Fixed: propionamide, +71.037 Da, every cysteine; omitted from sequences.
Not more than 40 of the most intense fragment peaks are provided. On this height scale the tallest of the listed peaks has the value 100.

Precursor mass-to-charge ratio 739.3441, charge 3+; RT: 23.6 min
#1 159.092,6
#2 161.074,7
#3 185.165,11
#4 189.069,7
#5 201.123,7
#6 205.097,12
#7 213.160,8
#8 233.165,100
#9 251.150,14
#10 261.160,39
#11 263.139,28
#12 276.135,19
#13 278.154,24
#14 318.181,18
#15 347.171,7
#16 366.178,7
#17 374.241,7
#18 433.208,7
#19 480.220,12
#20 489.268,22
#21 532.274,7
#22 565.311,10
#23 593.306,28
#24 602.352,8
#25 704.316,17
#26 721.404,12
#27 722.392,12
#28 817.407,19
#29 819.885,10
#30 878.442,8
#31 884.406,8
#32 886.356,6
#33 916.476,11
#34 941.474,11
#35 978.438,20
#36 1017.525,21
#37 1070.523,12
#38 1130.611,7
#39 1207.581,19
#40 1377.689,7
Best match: FLGMESCGIHETTFNSIMK (99%)
Formula: C96H150N24O30S3
Share of listed intensity explained: 49%
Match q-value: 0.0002
Precursor neutral mass: 2215.010 Da
Order not shown by the fragments: F1-L2, S6-C7, G8-I9, T12-I17, M18-K19
Peak assignments: 233.17 a2+, 261.16 b2+, 278.15 y2+, 978.44 y17++, 1207.58 y10+, 318.18 b3+, 251.15 int. IH, 1070.52 y9+, 941.47 y8+, 819.89 y14++, 884.41 y15++, 201.12 int. SI, 161.07 int. GM-CO, 1377.69 y12+, 189.07 int. GM

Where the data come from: Sample source (organism): Homo sapiens. Digestion enzyme: trypsin. Which instrument and fragmentation? Q Exactive and HCD.